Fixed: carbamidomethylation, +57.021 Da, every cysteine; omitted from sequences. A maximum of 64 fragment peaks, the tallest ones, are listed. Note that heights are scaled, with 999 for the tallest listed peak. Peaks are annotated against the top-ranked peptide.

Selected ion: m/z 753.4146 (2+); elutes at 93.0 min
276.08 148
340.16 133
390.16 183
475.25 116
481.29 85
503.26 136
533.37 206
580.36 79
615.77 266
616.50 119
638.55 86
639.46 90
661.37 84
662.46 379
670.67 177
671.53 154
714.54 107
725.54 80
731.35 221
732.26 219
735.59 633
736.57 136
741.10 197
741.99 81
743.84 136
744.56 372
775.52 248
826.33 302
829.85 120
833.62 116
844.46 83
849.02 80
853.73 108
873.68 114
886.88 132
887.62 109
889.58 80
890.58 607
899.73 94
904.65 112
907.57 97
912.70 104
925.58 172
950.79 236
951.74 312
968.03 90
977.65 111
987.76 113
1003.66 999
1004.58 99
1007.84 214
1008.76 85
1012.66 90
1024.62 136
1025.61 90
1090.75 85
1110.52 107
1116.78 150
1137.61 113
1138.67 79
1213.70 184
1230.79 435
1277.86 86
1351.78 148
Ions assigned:
276.08 → b2
390.16 → b3
475.25 → a4
503.26 → b4
533.37 → y4
616.50 → b5
662.46 → y5
731.35 → b6
744.56 → parent-H2O²⁺
775.52 → y6
844.46 → b7
890.58 → y7
1003.66 → y8
1004.58 → y8 13C
1110.52 → b9
1116.78 → y9
1213.70 → y10-NH3
1230.79 → y10
1351.78 → b11
Possible identities: {"FQNIIDIEHQLK[Label:13C(6)15N(2)]": "99%"}
Modifications: a heavy SILAC label on K12; Chemical formula: C62[13C]6H108N16[15N]2O20; Share of listed intensity explained: 44%; Bond coverage: 9 of 11; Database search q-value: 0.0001; Observed mass: 1504.815 Da

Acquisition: Species: Staphylococcus aureus subsp. aureus str. Newman. Digestion was done with trypsin. These are CID spectra. Fragment masses are of low resolution, good to about 0.5 m/z.